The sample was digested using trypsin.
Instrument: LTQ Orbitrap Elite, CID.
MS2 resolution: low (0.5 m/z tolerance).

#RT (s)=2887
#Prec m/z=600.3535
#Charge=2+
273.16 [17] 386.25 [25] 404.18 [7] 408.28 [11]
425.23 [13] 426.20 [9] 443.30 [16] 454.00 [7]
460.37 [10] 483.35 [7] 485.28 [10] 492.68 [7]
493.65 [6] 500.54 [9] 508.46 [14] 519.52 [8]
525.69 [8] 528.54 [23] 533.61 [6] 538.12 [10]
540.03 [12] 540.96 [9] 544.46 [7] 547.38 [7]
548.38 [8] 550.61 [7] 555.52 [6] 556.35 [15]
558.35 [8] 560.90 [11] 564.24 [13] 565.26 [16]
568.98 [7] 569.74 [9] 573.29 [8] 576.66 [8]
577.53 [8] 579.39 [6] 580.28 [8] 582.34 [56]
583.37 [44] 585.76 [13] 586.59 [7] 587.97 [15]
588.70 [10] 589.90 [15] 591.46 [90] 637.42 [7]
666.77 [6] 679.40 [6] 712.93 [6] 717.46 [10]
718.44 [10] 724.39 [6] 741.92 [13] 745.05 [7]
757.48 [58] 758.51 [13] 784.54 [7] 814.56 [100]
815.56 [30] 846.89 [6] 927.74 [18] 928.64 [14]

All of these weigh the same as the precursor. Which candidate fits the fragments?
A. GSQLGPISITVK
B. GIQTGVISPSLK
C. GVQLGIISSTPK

Choice A (GSQLGPISITVK).

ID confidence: near certain, 99%
Peak annotations: 460.37 y4, 547.38 y5, 757.48 y7, 814.56 y8, 927.74 y9, 528.54 y10 2+, 273.16 b3, 386.25 b4, 443.30 b5, 425.23 b5-H2O, 591.46 parent-H2O 2+, 758.51 y7 isotope, 815.56 y8 isotope